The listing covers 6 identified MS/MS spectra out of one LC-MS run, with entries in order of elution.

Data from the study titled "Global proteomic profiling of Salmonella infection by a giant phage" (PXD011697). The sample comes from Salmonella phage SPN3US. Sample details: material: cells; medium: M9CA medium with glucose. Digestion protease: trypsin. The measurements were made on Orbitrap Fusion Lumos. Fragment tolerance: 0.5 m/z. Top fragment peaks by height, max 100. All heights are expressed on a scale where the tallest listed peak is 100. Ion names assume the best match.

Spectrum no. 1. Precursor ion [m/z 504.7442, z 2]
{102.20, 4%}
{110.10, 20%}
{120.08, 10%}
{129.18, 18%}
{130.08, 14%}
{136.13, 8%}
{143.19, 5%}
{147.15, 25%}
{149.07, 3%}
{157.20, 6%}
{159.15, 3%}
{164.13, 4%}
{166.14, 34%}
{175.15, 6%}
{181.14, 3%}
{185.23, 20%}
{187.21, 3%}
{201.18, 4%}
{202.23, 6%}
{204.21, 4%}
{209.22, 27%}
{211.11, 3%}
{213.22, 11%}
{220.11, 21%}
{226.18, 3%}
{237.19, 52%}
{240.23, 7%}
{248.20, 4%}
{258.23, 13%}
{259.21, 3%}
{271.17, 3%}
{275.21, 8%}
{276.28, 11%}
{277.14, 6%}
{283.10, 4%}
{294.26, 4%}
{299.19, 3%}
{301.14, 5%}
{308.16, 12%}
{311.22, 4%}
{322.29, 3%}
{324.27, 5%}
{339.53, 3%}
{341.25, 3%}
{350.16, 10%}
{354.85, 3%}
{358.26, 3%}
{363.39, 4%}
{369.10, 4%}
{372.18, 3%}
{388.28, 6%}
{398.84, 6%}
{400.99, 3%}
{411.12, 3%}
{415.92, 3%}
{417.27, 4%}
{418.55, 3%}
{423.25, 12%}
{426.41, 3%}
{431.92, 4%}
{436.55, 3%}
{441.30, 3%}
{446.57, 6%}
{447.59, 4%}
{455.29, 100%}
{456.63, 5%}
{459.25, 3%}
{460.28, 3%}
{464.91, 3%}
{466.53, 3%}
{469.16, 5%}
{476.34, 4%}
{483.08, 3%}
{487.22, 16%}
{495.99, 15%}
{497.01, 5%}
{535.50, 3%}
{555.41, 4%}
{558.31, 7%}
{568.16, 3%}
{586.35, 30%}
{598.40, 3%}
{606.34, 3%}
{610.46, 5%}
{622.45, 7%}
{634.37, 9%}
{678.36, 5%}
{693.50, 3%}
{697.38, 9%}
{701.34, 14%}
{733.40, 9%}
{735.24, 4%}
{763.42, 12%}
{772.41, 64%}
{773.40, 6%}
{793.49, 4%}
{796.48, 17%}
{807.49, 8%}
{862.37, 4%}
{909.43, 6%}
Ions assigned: 147.15 = y1+; 276.28 = y2+; 701.34 = y5+; 772.41 = y6+; 909.43 = y7+; 455.29 = y7++; 237.19 = b2+; 308.16 = b3+; 733.40 = b6+; 862.37 = b7+; 129.18 = y1-H2O+; 258.23 = y2-H2O+; 220.11 = b2-NH3+; 209.22 = a2+; 423.25 = y3+ or b4+; 586.35 = y4+ or b5+; 495.99 = prec-H2O++; 110.10 = imm H; 120.08 = imm F; 136.13 = imm Y; 773.40 = y6+ iso1
Sequence: VHADYFEK
Confidence: very strong, 99%
Matched intensity: 52% | Precursor neutral mass: 1007.474 Da

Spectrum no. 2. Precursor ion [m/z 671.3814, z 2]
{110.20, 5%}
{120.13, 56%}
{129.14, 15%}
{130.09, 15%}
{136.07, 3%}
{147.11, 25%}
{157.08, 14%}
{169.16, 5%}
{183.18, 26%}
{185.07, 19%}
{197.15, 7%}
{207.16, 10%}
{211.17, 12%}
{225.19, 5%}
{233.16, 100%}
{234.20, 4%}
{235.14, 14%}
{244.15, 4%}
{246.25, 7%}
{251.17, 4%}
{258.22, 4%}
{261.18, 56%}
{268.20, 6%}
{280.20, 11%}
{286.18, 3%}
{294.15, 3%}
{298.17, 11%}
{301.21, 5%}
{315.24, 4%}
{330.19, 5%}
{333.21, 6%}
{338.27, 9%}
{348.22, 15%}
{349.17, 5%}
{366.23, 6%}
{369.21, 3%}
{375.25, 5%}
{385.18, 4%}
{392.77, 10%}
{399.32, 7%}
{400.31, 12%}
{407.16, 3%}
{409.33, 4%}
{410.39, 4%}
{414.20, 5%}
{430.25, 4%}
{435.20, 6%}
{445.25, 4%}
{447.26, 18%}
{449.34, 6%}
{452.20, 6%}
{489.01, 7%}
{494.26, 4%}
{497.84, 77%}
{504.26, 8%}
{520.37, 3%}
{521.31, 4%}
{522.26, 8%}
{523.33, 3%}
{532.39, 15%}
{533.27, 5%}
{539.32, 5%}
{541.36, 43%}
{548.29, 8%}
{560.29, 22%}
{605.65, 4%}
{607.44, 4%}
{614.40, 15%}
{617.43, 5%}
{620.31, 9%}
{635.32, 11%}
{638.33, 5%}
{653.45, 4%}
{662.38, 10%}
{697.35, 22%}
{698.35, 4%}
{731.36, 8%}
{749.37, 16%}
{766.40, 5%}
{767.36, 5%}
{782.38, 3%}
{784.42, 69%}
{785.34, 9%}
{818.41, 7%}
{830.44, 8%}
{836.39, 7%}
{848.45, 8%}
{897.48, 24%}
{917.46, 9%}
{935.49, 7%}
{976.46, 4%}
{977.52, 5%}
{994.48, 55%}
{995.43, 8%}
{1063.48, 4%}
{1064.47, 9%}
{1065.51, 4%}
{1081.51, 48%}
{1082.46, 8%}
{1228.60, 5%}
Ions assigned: 147.11 = y1+; 246.25 = y2+; 333.21 = y3+; 447.26 = y4+; 560.29 = y5+; 697.35 = y6+; 784.42 = y7+; 392.77 = y7++; 897.48 = y8+; 994.48 = y9+; 497.84 = y9++; 1081.51 = y10+; 541.36 = y10++; 1228.60 = y11+; 261.18 = b2+; 348.22 = b3+; 445.25 = b4+; 782.38 = b7+; 129.14 = y1-H2O+; 315.24 = y3-H2O+; 430.25 = y4-NH3+; 766.40 = y7-H2O+; 767.36 = y7-NH3+; 976.46 = y9-H2O+; 977.52 = y9-NH3+; 1063.48 = y10-H2O+; 1064.47 = y10-NH3+; 532.39 = y10-H2O++; 330.19 = b3-H2O+; 233.16 = a2+; 662.38 = prec-H2O++; 110.20 = imm H; 120.13 = imm F; 698.35 = y6+ iso1; 785.34 = y7+ iso1; 995.43 = y9+ iso1; 1065.51 = y10-NH3+ iso1; 1082.46 = y10+ iso1
Sequence: IFSPISHLNSVK
Confidence: very strong, 99%
Matched intensity: 64% | Precursor neutral mass: 1340.748 Da

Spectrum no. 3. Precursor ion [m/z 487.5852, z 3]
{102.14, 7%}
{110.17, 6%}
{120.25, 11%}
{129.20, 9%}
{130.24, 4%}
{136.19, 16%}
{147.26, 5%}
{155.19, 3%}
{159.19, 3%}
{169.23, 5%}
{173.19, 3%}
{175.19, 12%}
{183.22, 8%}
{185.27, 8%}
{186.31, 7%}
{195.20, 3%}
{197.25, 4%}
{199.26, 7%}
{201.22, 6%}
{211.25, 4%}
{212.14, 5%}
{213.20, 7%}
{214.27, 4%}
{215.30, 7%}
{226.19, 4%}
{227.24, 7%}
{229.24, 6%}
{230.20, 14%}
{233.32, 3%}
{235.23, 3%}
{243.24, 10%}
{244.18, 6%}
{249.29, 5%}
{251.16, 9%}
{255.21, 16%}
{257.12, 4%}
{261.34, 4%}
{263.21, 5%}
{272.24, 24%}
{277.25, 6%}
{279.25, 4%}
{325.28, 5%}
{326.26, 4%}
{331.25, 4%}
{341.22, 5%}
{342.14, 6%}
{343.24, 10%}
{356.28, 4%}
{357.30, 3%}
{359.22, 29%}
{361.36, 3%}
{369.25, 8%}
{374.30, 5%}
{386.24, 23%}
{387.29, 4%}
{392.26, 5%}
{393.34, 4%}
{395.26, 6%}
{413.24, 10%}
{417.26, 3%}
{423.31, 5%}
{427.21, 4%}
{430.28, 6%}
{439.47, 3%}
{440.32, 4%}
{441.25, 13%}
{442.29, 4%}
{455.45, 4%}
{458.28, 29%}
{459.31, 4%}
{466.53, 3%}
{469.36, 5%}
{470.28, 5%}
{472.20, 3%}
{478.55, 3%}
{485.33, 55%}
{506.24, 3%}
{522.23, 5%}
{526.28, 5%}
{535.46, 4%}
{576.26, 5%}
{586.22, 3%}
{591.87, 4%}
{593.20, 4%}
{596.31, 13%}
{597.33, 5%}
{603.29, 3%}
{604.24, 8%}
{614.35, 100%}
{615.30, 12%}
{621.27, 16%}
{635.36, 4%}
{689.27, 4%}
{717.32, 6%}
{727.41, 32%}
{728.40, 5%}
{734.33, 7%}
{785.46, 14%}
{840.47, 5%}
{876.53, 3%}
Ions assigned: 175.19 = y1+; 272.24 = y2+; 386.24 = y3+; 485.33 = y4+; 243.24 = y4++; 614.35 = y5+; 727.41 = y6+; 840.47 = y7+; 230.20 = b2+; 359.22 = b3+; 458.28 = b4+; 621.27 = b5+; 734.33 = b6+; 255.21 = y2-NH3+; 369.25 = y3-NH3+; 596.31 = y5-H2O+; 212.14 = b2-H2O+; 441.25 = b4-NH3+; 603.29 = b5-H2O+; 604.24 = b5-NH3+; 136.19 = imm Y; 387.29 = y3+ iso1; 442.29 = b4-NH3+ iso1; 459.31 = b4+ iso1; 615.30 = y5+ iso1; 728.40 = y6+ iso1
Sequence: DNEVYLIEVNPR
Confidence: very strong, 99%
Matched intensity: 55% | Precursor neutral mass: 1459.734 Da

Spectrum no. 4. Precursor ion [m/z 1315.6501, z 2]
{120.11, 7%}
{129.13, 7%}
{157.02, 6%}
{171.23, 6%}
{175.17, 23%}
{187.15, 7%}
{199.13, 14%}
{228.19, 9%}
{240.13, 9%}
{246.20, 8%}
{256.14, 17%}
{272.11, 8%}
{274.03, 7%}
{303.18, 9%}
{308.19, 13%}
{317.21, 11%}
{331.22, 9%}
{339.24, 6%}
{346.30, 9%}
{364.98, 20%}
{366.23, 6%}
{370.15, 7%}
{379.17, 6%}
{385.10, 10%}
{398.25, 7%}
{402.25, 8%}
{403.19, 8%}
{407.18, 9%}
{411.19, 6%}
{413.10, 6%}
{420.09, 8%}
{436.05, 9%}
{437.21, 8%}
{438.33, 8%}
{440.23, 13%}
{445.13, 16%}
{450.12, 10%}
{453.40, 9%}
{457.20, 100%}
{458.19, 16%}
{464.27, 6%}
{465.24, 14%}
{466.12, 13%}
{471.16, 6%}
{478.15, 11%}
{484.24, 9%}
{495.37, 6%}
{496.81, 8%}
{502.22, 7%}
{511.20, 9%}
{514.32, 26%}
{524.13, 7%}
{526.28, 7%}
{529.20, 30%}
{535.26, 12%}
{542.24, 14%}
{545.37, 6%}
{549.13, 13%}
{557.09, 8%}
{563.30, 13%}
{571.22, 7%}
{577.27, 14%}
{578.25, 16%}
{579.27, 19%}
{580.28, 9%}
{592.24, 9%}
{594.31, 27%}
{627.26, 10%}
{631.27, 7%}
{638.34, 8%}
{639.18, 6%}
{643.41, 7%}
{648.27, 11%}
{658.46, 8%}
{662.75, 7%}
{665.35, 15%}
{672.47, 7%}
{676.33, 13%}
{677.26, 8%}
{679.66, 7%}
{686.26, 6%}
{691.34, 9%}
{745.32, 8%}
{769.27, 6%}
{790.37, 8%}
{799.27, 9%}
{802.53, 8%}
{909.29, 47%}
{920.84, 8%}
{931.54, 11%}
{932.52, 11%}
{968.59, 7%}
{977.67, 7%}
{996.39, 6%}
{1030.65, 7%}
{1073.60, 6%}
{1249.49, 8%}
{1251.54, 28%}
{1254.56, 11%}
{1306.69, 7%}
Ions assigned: 175.17 = y1+; 457.20 = y4+; 594.31 = y5+; 665.35 = y6+; 909.29 = y8+; 199.13 = b2+; 346.30 = b3+; 563.30 = b5+; 676.33 = b6+; 790.37 = b7+; 157.02 = y1-H2O+; 272.11 = y2-NH3+; 440.23 = y4-NH3+; 577.27 = y5-NH3+; 545.37 = b5-H2O+; 658.46 = b6-H2O+; 171.23 = a2+; 478.15 = a4+; 535.26 = a5+; 648.27 = y6-NH3+ or a6+; 1306.69 = prec-H2O++; 120.11 = imm F; 458.19 = y4+ iso1
Sequence: VVFC(cam)GINPGLSSANTGFPFAHPANR
Confidence: strong, 90%
Matched intensity: 35% | Precursor neutral mass: 2629.286 Da

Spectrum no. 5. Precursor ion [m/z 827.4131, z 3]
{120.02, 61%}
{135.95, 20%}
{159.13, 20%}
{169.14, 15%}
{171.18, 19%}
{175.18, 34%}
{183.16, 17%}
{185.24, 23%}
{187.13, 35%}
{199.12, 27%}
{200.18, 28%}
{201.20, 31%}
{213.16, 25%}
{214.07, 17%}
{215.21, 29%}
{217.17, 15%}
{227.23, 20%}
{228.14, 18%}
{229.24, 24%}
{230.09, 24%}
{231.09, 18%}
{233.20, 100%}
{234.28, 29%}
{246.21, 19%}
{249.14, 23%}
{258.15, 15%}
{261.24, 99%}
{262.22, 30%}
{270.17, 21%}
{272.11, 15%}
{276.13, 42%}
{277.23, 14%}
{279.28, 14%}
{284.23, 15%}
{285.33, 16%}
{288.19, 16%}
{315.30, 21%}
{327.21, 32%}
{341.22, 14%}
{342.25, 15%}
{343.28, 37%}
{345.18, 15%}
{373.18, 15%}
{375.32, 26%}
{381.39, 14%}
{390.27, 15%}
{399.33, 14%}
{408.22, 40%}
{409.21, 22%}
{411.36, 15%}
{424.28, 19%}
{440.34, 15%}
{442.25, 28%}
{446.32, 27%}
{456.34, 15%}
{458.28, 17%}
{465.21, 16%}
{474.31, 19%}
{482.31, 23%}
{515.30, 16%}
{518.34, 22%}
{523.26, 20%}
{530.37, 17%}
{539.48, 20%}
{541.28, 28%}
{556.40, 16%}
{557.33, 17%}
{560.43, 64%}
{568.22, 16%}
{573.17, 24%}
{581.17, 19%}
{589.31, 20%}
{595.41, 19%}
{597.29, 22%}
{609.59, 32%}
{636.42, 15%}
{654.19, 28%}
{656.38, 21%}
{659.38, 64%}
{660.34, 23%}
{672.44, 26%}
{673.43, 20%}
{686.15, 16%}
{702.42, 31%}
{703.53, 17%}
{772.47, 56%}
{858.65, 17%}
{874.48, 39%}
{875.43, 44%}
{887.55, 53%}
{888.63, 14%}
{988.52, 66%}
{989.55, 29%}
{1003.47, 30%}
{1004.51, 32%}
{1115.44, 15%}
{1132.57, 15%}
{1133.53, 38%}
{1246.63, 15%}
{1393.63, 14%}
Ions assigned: 175.18 = y1+; 276.13 = y2+; 375.32 = y3+; 446.32 = y4+; 560.43 = y5+; 659.38 = y6+; 772.47 = y7+; 887.55 = y8+; 988.52 = y9+; 1133.53 = y22++; 373.18 = b4+; 672.44 = b7+; 258.15 = y2-H2O+; 541.28 = b6-H2O+; 187.13 = a2+; 288.19 = a3+; 345.18 = a4+; 660.34 = y6+ iso1; 888.63 = y8+ iso1; 989.55 = y9+ iso1
Sequence: VDTGSVLVESAGETM(ox)TDIVNAVTR
Confidence: very strong, 99%
Matched intensity: 27% | Precursor neutral mass: 2479.217 Da

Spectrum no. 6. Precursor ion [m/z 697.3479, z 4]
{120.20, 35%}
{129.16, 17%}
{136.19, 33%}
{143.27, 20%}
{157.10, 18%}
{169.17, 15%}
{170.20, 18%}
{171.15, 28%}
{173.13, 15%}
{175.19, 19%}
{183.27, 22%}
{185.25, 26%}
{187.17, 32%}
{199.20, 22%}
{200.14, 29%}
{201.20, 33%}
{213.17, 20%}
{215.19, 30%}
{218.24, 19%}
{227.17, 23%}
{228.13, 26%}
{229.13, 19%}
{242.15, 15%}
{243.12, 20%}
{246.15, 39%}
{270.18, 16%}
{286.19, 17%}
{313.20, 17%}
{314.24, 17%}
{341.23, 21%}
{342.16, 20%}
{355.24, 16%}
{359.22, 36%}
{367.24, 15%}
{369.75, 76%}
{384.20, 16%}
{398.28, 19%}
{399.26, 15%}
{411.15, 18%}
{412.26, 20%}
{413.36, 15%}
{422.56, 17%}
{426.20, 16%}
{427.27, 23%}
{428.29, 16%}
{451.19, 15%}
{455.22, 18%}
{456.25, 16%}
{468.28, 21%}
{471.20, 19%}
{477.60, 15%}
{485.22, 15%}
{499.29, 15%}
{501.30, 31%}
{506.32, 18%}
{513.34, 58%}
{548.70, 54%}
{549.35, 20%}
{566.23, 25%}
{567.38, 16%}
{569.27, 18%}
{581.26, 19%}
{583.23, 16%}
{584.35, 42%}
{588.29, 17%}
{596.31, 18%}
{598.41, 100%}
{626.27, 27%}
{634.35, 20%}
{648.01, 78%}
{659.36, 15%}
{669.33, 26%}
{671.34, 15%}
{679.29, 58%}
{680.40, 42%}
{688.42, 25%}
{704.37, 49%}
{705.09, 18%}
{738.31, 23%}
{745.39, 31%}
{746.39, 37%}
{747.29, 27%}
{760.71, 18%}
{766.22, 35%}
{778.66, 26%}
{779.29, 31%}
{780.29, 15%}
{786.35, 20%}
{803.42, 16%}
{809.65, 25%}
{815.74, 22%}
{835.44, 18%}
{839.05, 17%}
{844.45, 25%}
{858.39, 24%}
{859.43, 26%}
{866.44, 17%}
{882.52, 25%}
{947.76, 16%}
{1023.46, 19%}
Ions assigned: 175.19 = y1+; 246.15 = y2+; 1023.46 = y10+; 766.22 = y15++; 171.15 = b2+; 242.15 = b3+; 313.20 = b4+; 384.20 = b5+; 455.22 = b6+; 803.42 = b16++; 839.05 = b17++; 882.52 = b18++
Sequence: AVAAAADLGVWMVNVHASGGARM(ox)M(ox)AAAR
Confidence: strong, 90%
Matched intensity: 11% | Precursor neutral mass: 2785.362 Da